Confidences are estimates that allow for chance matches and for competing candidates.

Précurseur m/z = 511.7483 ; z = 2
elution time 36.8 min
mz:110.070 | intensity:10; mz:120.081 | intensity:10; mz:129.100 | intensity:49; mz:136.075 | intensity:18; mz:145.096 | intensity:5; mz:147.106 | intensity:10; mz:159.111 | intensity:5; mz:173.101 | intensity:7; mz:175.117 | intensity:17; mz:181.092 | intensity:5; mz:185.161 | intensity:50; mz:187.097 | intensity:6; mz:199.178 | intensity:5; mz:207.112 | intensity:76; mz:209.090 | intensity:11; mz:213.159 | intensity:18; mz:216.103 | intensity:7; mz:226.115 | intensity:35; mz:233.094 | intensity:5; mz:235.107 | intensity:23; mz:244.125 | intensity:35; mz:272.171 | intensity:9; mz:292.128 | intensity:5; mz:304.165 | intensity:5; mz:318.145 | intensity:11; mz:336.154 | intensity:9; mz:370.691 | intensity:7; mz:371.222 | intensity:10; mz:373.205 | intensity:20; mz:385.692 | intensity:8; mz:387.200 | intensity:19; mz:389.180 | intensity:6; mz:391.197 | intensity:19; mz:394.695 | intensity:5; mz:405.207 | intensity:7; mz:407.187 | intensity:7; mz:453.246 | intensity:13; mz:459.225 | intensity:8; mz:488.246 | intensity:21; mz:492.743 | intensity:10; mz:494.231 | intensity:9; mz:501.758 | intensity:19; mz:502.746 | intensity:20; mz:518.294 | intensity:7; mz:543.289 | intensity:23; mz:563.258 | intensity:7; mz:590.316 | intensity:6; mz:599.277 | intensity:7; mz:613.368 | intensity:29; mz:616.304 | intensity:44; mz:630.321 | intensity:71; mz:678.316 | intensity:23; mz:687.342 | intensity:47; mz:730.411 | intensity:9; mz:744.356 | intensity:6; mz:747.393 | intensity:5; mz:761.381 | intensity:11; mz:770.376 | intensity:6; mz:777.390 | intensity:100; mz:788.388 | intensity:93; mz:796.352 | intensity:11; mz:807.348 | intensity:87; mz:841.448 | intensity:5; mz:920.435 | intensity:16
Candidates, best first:
  SFTAQDTPR: firm, 99%
PTMs: none | Molecular formula: C43H67N13O16 | Explained intensity: 34% | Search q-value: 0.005 | Protein: Uncharacterized protein (POCTA_138.1.T0030431, A0A8S1RZB4) | Protein positions: 7208-7216 | Measured neutral mass: 1021.482 Da | Termini: one end was not made by the enzyme | Stretches of unproven order: S1-F2, D6-T7
Identified fragments: 175.117: y1 | 272.171: y2 | 488.246: y4 | 616.304: y5 | 687.342: y6 | 788.388: y7 | 394.695: y7++ | 235.107: b2 | 336.154: b3 | 407.187: b4 | 599.277: y5-NH3 | 770.376: y7-H2O | 385.692: y7-H2O++ | 459.225: y8-H2O++ | 318.145: b3-H2O | 389.180: b4-H2O | 207.112: a2 | 502.746: prec-H2O++ | 120.081: imm F

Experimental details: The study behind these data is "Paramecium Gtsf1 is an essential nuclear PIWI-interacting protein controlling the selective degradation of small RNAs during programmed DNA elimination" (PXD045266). Sample species: Paramecium triaurelia. Digest: trypsin. The instrument used was LTQ Orbitrap Elite.